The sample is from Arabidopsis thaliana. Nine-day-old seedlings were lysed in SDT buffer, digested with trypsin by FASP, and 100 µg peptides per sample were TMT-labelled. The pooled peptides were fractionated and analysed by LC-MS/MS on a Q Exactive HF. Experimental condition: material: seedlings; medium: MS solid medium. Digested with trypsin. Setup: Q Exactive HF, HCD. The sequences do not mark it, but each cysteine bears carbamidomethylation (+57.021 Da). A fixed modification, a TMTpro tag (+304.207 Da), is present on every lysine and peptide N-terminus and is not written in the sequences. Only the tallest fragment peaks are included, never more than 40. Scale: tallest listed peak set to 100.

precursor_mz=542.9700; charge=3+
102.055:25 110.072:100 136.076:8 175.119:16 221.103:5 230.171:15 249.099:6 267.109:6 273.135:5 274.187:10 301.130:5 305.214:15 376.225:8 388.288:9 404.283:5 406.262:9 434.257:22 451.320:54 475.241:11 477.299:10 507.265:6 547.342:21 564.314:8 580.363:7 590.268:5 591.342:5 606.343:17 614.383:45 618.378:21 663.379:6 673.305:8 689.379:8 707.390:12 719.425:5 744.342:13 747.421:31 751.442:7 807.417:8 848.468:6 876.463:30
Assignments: 102.055: imm(E), 110.072: imm(H), 136.076: imm(Y), 249.099: internal EH-H2O, 267.109: internal EH, 273.135: internal HY-CO, 301.130: internal HY, 305.214: whole tag, 376.225: y3++, 406.262: a1+, 434.257: b1+, 451.320: y1+, 507.265: b6++, 547.342: b2+, 614.383: y2+, 618.378: b3+, 719.425: a4+, 747.421: b4+, 751.442: y3+, 848.468: a5+, 876.463: b5+
Leading candidate: ELAEEHYK
Conf.: secure
Alternatives: none found
Mods: only the fixed ones
Mass error: -1.7 ppm
Explained intensity: 71%
Bonds covered: 7 of 7
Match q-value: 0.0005
Measured neutral mass: 1625.888 Da